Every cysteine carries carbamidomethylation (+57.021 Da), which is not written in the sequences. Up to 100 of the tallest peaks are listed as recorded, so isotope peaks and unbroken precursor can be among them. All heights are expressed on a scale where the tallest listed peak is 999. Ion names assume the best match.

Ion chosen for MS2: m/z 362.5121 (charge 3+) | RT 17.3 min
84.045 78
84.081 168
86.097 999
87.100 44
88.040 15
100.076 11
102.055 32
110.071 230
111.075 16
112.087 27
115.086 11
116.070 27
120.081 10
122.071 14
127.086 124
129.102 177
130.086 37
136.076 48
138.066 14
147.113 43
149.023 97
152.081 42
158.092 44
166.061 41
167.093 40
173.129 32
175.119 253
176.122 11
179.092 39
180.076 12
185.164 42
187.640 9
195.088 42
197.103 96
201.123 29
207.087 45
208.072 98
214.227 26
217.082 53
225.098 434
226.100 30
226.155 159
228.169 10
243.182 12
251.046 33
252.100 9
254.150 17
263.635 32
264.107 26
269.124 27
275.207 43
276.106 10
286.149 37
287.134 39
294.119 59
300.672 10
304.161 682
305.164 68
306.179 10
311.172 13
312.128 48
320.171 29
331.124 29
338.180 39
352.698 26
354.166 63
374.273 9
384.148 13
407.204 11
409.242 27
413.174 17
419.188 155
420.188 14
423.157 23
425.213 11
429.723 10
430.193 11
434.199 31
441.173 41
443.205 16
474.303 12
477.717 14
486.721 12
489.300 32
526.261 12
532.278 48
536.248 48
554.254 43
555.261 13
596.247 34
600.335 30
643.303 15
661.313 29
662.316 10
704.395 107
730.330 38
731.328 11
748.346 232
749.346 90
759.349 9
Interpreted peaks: 175.119 -> y1, 304.161 -> y2, 419.188 -> y3, 661.313 -> y5, 748.346 -> y6, 443.205 -> y7 2+, 486.721 -> y8 2+, 201.123 -> b2, 338.180 -> b3, 425.213 -> b4, 554.254 -> b5, 158.092 -> y1-NH3, 286.149 -> y2-H2O, 287.134 -> y2-NH3, 643.303 -> y5-H2O, 730.330 -> y6-H2O, 434.199 -> y7-H2O 2+, 477.717 -> y8-H2O 2+, 320.171 -> b3-H2O, 407.204 -> b4-H2O, 536.248 -> b5-H2O, 173.129 -> a2, 526.261 -> a5, 197.103 -> int SH-CO, 207.087 -> int SH-H2O, 217.082 -> int SE, 225.098 -> int SH, 294.119 -> int SHS-H2O, 312.128 -> int SHS, 441.173 -> int SHSE, 84.045 -> imm. E-H2O, 86.097 -> imm. L/I, 88.040 -> imm. D, 102.055 -> imm. E, 110.071 -> imm. H, 112.087 -> imm. R-NH3, 87.100 -> imm. L/I isotope, 111.075 -> imm. H isotope, 176.122 -> y1 isotope, 226.100 -> int SH isotope, 305.164 -> y2 isotope, 420.188 -> y3 isotope, 555.261 -> b5 isotope, 662.316 -> y5 isotope, 731.328 -> y6-H2O isotope, 749.346 -> y6 isotope
Match: LSHSELDER
P(correct): 0.99
PTMs: none | Formula: C44H72N14O18 | Precursor error: -0.4 ppm | Cleavages seen: 8 of 8

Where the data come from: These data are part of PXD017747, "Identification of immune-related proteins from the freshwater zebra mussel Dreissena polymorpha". Biological source: Dreissena polymorpha. The proteins underwent trypsin digestion. The mass spectrometer was Q Exactive HF.